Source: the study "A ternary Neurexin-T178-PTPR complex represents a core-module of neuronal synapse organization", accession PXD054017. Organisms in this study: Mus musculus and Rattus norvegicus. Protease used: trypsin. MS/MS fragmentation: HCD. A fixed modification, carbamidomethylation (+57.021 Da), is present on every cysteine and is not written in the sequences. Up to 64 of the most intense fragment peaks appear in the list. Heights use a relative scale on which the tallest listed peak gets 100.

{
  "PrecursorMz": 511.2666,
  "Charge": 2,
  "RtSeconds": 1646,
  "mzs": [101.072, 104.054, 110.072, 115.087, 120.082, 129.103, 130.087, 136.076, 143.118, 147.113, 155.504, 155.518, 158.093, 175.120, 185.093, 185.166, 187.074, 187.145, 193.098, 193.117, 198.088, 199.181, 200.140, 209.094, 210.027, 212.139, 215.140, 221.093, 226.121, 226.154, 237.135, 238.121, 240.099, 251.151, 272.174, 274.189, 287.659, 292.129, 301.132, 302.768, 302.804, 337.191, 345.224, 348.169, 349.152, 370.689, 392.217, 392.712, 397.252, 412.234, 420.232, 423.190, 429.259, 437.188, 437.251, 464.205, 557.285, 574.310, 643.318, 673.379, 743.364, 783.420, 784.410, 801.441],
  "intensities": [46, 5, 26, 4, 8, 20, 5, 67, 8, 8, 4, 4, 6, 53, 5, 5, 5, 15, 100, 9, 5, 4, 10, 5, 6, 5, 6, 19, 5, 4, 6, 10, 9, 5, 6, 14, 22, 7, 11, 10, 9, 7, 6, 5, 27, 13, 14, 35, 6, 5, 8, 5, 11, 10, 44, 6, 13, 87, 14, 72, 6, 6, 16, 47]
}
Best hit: GYQVHYVR
Est. probability: 0.99
Other contenders: n/a
Share of listed intensity explained: 70%; Bond coverage: 6 of 7; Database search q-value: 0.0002; Order taken from the database: G1-Y2
Peak labels: 175.12 (y1) | 274.19 (y2) | 437.25 (y3) | 574.31 (y4) | 287.66 (y4++) | 673.38 (y5) | 337.19 (y5++) | 801.44 (y6) | 221.09 (b2) | 349.15 (b3) | 158.09 (y1-NH3) | 420.23 (y3-NH3) | 557.29 (y4-NH3) | 784.41 (y6-NH3) | 392.71 (y6-NH3++) | 193.10 (a2) | 237.14 (internal-VH) | 292.13 (internal-YQ) | 301.13 (internal-HY) | 101.07 (immonium Q) | 110.07 (immonium H) | 136.08 (immonium Y)